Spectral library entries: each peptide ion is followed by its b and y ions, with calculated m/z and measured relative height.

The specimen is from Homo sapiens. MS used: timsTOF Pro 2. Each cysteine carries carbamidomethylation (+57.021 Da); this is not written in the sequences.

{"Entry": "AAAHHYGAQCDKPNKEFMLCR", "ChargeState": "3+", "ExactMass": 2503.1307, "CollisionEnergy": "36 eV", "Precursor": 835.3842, "mz": [351.178, 661.839, 708.321, 726.343, 779.358, 1077.488, 1182.474], "RelativeIntensity": [66, 100, 35, 36, 8, 32, 24], "label": ["b4", "y10++", "b7", "y5", "b8", "y17++", "b11"]}

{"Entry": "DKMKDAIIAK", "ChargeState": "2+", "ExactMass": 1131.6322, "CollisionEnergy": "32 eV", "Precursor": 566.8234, "mz": [218.150, 244.129, 331.234, 375.170, 444.318, 503.265, 618.292, 630.382, 689.329, 758.477, 802.413, 889.518, 915.497, 986.534], "RelativeIntensity": [95, 51, 75, 75, 67, 33, 45, 58, 51, 56, 100, 75, 47, 82], "label": ["y2", "b2", "y3", "b3", "y4", "b4", "b5", "y6", "b6", "y7", "b7", "y8", "b8", "b9"]}

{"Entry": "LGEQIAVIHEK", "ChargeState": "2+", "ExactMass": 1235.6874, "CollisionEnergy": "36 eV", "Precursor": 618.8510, "mz": [300.155, 413.214, 428.214, 526.298, 541.298, 625.367, 696.404, 711.404, 809.488, 824.488, 937.547, 961.547, 1066.589, 1123.611], "RelativeIntensity": [25, 56, 38, 31, 5, 100, 28, 18, 12, 40, 25, 33, 21, 13], "label": ["b3", "y3", "b4", "y4", "b5", "y5", "y6", "b7", "y7", "b8", "y8", "b9", "y9", "y10"]}

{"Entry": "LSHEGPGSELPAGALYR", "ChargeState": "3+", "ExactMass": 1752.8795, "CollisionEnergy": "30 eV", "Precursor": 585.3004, "mz": [338.182, 374.211, 447.701, 451.266, 467.225, 504.243, 522.303, 524.246, 579.325, 621.299, 650.362, 678.321, 747.415, 765.353, 860.499, 894.395, 1007.479], "RelativeIntensity": [29, 19, 32, 29, 2, 20, 19, 12, 26, 19, 25, 14, 34, 16, 17, 100, 33], "label": ["y2", "y7++", "b9++", "y3", "b4", "b10++", "y4", "b5", "y5", "b6", "y6", "b7", "y7", "b8", "y8", "b9", "b10"]}

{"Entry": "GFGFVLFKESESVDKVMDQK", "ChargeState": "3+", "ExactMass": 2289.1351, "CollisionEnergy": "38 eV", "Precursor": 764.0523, "mz": [262.119, 275.171, 390.198, 409.187, 432.218, 508.255, 521.239, 525.268, 620.307, 621.314, 621.340, 633.306, 748.402, 761.875, 768.408, 835.409, 835.925, 863.429, 885.459, 891.951, 941.485, 962.498, 1008.493, 1015.019, 1025.546, 1043.530, 1049.530, 1112.578, 1178.572, 1241.620, 1265.604, 1328.652, 1394.647], "RelativeIntensity": [46, 29, 19, 69, 73, 54, 37, 54, 49, 68, 31, 57, 94, 44, 25, 100, 50, 27, 44, 83, 71, 40, 59, 37, 21, 31, 34, 40, 49, 39, 38, 26, 6], "label": ["b3", "y2", "y3", "b4", "y7++", "b5", "y4", "y9++", "y5", "b11++", "b6", "y11++", "y6", "y13++", "b7", "y14++", "b15++", "y7", "b16++", "y15++", "y16++", "y8", "b18++", "y17++", "b9", "y18++", "y9", "b10", "y10", "b11", "y11", "b12", "y12"]}

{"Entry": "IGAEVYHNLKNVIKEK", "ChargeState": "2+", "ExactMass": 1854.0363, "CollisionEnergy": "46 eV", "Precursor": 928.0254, "mz": [371.193, 404.250, 470.261, 517.334, 616.403, 633.324, 730.446, 770.383, 858.541, 884.426, 971.625, 1085.668, 1222.727, 1338.716, 1385.790, 1451.801], "RelativeIntensity": [61, 95, 85, 39, 36, 96, 58, 70, 39, 100, 93, 60, 27, 73, 61, 60], "label": ["b4", "y3", "b5", "y4", "y5", "b6", "y6", "b7", "y7", "b8", "y8", "y9", "y10", "b12", "y11", "b13"]}

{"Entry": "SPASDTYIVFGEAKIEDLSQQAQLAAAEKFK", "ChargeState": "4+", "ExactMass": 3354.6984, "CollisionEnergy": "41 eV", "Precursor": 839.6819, "mz": [256.129, 343.161, 422.276, 458.188, 538.809, 551.319, 559.236, 602.838, 622.356, 666.867, 693.393, 722.299, 764.430, 766.925, 824.439, 835.383, 877.514, 912.439, 934.452, 968.981, 1005.573, 1009.549, 1012.497, 1045.068, 1076.610, 1081.520, 1138.100, 1140.555, 1204.668, 1211.634, 1261.168, 1267.584, 1317.711, 1338.621, 1419.759], "RelativeIntensity": [43, 42, 35, 34, 51, 42, 63, 30, 49, 41, 27, 39, 100, 21, 29, 31, 48, 35, 35, 37, 27, 37, 36, 49, 34, 31, 51, 34, 26, 44, 31, 25, 25, 21, 20], "label": ["b3", "b4", "y3", "b5", "y10++", "y4", "b6", "y11++", "y5", "y12++", "y6", "b7", "y7", "y14++", "y15++", "b8", "y8", "b17++", "b9", "b18++", "y9", "y18++", "b19++", "y19++", "y10", "b10", "y21++", "b21++", "y11", "y22++", "y23++", "b12", "y24++", "b13", "y13"]}